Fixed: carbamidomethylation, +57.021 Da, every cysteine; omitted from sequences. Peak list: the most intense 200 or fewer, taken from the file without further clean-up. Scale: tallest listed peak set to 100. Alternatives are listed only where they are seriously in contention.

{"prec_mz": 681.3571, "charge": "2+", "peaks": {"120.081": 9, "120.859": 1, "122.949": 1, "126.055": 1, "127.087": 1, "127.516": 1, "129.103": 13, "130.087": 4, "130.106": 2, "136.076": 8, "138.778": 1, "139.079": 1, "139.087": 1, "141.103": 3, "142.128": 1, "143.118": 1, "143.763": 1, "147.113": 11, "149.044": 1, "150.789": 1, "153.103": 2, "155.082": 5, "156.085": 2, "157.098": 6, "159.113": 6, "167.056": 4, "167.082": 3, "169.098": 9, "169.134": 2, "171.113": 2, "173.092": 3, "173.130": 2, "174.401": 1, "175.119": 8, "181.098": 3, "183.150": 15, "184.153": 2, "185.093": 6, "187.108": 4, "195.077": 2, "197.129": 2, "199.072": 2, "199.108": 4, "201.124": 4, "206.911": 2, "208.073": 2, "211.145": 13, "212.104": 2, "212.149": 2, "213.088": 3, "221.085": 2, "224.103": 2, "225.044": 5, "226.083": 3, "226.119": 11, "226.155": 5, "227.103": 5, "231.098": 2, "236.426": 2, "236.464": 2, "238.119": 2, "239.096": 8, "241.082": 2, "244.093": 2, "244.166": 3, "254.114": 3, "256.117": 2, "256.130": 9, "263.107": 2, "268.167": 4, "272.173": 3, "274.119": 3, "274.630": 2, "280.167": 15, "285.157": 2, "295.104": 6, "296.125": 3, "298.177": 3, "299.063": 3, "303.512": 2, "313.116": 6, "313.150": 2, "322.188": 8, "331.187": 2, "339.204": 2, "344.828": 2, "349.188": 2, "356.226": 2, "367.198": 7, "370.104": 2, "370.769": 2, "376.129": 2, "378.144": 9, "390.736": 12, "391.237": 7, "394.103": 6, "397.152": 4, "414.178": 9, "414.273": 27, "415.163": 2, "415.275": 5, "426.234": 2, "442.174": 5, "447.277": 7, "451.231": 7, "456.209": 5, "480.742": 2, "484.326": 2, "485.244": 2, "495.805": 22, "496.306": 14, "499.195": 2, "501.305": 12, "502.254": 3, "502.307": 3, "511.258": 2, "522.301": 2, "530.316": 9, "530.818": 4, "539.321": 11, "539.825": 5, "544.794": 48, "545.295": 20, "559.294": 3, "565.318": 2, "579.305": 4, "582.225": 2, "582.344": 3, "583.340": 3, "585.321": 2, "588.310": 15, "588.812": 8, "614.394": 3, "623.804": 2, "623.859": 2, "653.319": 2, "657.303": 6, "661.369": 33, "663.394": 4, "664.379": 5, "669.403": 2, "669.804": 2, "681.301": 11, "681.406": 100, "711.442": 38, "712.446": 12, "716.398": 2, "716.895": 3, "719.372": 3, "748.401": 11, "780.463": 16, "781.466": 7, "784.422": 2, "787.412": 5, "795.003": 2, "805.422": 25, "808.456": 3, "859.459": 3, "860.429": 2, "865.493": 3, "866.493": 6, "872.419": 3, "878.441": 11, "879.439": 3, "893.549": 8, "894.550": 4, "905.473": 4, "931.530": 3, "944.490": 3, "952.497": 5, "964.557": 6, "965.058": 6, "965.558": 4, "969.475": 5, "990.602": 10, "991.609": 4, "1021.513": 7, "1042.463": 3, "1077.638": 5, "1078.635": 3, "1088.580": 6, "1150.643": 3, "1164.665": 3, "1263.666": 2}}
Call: VSSPLS(ph)PLSPGIK
Confidence: 0.99
Also possible: none close
Calculated mass: 1360.7003 Da | Error: -0.5 ppm | Intensity explained: 47% | Neutral mass: 1360.700 Da | Order not fixed by the main ion series: V1-S2, P4-L5, P10-I12
Identified fragments: 127.087 -> internal PG-CO, 129.103 -> y1-H2O, 130.087 -> y1-NH3, 130.106 -> y1-H2O isotope, 143.118 -> internal GI-CO, 147.113 -> y1, 155.082 -> internal PG, 157.098 -> internal SP-CO, 159.113 -> a2, 167.082 -> internal SP-H2O, 169.098 -> b2-H2O, 171.113 -> internal GI, 173.130 -> internal LS-CO, 183.150 -> internal PL-CO, 184.153 -> internal PL-CO isotope, 185.093 -> internal SP, 187.108 -> b2, 201.124 -> internal LS, 211.145 -> internal PL, 212.149 -> internal PL isotope, 256.130 -> b3-H2O, 268.167 -> internal PGI, 280.167 -> internal SPL-H2O, 298.177 -> internal SPL, 356.226 -> y7²⁺, 378.144 -> internal PLS(ph), 390.736 -> y8-H3PO4²⁺, 391.237 -> y8-H3PO4²⁺ isotope, 414.273 -> y4, 415.275 -> y4 isotope, 447.277 -> y9-H3PO4²⁺, 495.805 -> y10-H3PO4²⁺, 496.306 -> y10-H3PO4²⁺ isotope, 501.305 -> y5, 502.307 -> y5 isotope, 539.321 -> y11-H3PO4²⁺, 539.825 -> y11-H3PO4²⁺ isotope, 544.794 -> y10²⁺, 545.295 -> y10²⁺ isotope, 579.305 -> y11-H2O²⁺, 588.310 -> y11²⁺, 588.812 -> y11²⁺ isotope, 614.394 -> y6, 711.442 -> y7, 712.446 -> y7 isotope, 780.463 -> y8-H3PO4, 781.466 -> y8-H3PO4 isotope, 860.429 -> y8-H2O, 878.441 -> y8, 879.439 -> y8 isotope, 893.549 -> y9-H3PO4, 894.550 -> y9-H3PO4 isotope, 990.602 -> y10-H3PO4, 991.609 -> y10-H3PO4 isotope, 1077.638 -> y11-H3PO4, 1078.635 -> y11-H3PO4 isotope, 1088.580 -> y10, 1164.665 -> y12-H3PO4

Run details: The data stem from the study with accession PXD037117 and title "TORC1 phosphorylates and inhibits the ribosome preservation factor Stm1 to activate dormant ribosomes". Organisms in this study: Saccharomyces cerevisiae and Homo sapiens. Sample conditions: extract: phosphopeptides (Fe(III)-IMAC enrichment). Instrument: Orbitrap Fusion Lumos.